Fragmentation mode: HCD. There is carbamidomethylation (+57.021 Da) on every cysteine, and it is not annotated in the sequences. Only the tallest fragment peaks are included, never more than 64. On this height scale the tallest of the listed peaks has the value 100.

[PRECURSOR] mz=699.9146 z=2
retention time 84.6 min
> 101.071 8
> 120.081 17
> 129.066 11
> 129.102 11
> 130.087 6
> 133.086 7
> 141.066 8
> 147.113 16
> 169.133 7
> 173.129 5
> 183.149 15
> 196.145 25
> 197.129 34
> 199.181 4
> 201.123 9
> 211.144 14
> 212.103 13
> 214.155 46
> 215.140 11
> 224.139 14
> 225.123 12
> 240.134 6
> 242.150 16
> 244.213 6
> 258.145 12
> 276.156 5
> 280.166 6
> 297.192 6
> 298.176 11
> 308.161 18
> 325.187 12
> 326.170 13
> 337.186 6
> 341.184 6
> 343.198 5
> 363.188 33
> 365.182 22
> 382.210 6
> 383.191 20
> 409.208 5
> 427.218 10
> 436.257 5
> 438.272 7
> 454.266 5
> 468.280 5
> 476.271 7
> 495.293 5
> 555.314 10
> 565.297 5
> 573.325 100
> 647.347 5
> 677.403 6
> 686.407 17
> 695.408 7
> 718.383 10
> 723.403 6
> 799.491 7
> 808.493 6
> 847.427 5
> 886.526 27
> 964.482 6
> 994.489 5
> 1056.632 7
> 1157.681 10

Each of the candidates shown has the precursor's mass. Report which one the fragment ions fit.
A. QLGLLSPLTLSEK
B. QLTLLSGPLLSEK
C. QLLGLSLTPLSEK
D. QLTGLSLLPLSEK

It is D, QLTGLSLLPLSEK.

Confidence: high
Ion assignments: a1 (101.071); y1-H2O (129.102); y1-NH3 (130.087); y1 (147.113); internal-LS-CO (173.129); internal-LP-CO (183.149); internal-LT-H2O (197.129); internal-LS (201.123); internal-LP (211.144); a2 (214.155); internal-LT (215.140); b2-H2O (224.139); b2-NH3 (225.123); b2 (242.150); y2-H2O (258.145); y2 (276.156); internal-PLS-H2O (280.166); internal-PLS (298.176); b3-H2O (325.187); b3-NH3 (326.170); b3 (343.198); y3 (363.188); b4-H2O (382.210); b4-NH3 (383.191); internal-PLSE (427.218); y4 (476.271); b5-H2O (495.293); y5-H2O (555.314); y5 (573.325); y6 (686.407); b7-H2O (695.408); y7 (799.491); b8-H2O (808.493); y8 (886.526); y10 (1056.632); y11 (1157.681)